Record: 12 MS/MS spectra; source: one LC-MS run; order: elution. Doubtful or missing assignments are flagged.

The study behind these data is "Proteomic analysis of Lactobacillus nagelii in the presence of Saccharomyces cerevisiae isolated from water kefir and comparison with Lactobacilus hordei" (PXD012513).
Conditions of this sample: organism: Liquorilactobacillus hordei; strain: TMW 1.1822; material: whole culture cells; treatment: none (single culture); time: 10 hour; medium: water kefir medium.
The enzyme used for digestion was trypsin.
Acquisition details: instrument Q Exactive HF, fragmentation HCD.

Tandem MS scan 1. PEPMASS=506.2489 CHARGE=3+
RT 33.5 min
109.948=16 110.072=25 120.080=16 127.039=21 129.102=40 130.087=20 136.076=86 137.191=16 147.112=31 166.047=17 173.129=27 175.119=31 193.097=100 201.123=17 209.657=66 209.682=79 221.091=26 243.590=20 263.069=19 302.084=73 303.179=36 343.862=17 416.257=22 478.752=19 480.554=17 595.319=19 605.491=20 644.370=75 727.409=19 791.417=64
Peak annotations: no ion series assigned
Likeliest peptide: no reliable match

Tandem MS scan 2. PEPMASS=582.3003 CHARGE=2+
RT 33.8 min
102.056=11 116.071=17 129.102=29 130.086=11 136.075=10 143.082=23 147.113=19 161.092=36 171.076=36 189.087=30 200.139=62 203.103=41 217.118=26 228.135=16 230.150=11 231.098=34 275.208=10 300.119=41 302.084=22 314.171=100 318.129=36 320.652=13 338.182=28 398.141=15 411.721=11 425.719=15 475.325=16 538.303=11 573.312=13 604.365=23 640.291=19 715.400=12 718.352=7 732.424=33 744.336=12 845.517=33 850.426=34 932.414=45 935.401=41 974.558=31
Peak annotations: no ion series assigned
Likeliest peptide: unknown
Part of the spectrum fits: STELQESLKK (2+, m/z 581.82): y1 147.11, b2 189.09, y2 275.21, b3 318.13, y4 475.33, y5 604.37, y6 732.42, y8 974.56

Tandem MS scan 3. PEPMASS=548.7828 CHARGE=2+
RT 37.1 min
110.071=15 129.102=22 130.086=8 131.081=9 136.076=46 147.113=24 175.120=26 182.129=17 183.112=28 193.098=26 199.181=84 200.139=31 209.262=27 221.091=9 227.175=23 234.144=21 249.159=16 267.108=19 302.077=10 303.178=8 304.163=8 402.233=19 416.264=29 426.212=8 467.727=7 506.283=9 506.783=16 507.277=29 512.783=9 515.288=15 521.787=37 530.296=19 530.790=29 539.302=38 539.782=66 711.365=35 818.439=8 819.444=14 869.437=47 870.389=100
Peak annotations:
  147.11 y1 +K
  234.14 y2 +S
  507.28 y5 +TTA
  711.37 y7 +GF
  869.44 y9 +GT
  129.10 y1-H2O
  130.09 y1-NH3
  426.21 y9-H2O²⁺
  200.14 a2
  539.78 precursor-H2O²⁺
Likeliest peptide: QVGTGFTTASK
Probability: 85%
Lower-ranked matches: other [15%]

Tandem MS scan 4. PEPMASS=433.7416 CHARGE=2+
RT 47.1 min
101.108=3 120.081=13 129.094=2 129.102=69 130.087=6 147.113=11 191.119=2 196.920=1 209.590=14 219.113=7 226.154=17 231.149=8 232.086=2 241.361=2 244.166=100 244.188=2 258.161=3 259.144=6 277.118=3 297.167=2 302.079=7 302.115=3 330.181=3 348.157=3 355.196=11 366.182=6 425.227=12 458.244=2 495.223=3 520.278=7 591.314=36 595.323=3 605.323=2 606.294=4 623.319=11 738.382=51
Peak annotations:
  147.11 y1 +K
  244.17 y2 +P
  520.28 y4 +FE
  591.31 y5 +A
  738.38 y6 +F
  623.32 b5
  129.10 y1-H2O
  130.09 y1-NH3
  226.15 y2-H2O
  355.20 y3-H2O
  258.16 b2-H2O
  259.14 b2-NH3
  330.18 b3-NH3
  606.29 b5-NH3
  101.11 a1
  595.32 a5
  425.23 precursor-NH3²⁺
  191.12 internal FA-CO
  219.11 internal FA
  277.12 internal FE
  348.16 internal AFE
  366.18 internal FAF
  495.22 internal FAFE
  120.08 F immonium
Likeliest peptide: KFAFEPK
Probability: 95%

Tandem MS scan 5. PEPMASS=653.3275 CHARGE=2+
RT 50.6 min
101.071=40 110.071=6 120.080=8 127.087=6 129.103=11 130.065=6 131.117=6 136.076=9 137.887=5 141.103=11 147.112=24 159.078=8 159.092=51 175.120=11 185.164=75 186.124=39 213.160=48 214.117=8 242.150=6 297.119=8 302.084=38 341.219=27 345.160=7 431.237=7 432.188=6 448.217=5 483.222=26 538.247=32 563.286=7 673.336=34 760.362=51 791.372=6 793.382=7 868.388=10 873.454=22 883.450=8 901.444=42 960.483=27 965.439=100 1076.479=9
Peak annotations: no ion series assigned
Likeliest peptide: no reliable match

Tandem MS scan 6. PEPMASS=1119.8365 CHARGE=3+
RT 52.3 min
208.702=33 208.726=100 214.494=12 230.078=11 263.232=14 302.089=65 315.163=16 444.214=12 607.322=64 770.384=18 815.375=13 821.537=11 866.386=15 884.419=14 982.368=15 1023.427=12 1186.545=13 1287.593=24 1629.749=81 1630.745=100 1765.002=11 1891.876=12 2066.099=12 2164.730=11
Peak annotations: no ion series assigned
Likeliest peptide: not identified

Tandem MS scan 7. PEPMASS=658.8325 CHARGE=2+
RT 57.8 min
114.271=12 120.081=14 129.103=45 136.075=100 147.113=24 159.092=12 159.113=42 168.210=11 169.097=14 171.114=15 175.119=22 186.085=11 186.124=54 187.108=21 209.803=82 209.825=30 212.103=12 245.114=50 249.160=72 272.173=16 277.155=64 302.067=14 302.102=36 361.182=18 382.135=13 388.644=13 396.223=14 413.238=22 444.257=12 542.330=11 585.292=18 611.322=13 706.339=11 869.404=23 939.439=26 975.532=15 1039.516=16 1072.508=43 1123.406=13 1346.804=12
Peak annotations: no ion series assigned
Likeliest peptide: unknown

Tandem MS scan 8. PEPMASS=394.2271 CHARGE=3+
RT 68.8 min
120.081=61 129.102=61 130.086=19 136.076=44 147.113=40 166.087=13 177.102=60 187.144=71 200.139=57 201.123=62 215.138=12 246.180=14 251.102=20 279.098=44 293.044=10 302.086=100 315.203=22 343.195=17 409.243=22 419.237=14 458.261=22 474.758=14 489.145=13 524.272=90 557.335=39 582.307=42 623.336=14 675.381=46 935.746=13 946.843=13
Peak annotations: no ion series assigned
Likeliest peptide: unidentified

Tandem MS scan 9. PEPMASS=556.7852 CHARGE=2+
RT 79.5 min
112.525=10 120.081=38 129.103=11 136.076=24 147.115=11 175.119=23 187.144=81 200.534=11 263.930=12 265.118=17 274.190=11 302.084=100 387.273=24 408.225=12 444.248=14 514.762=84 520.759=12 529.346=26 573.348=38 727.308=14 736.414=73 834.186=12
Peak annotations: no ion series assigned
Likeliest peptide: no confident match

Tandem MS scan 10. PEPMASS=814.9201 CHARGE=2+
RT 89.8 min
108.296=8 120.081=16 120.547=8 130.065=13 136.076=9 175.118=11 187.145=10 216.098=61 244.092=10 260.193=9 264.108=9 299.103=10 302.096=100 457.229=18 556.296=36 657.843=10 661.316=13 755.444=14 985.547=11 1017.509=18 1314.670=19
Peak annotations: no ion series assigned
Likeliest peptide: unidentified

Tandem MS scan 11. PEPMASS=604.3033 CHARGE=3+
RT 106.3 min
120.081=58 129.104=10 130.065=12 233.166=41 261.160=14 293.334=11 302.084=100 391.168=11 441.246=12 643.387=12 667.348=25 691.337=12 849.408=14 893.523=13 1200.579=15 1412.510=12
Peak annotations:
  441.25 y3 +FFK
  667.35 y5 +PE
  1200.58 y9
  849.41 y13²⁺
  261.16 b2 +IF
  129.10 y1-H2O
  233.17 a2
  120.08 F immonium
Likeliest peptide: IFVNHFEWAPEFFK
Probability: 90%

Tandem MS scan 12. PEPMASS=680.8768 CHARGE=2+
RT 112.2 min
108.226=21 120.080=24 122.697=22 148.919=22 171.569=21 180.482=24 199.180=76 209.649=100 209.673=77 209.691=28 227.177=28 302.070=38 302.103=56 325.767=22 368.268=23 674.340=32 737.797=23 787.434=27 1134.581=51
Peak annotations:
  674.34 y6
  787.43 y7 +L
  1134.58 y10 +AFE
  227.18 b2 +LL
  199.18 a2
  120.08 F immonium
Likeliest peptide: LLAFELIEEAGR
Probability: 75%
Lower-ranked matches: other [25%]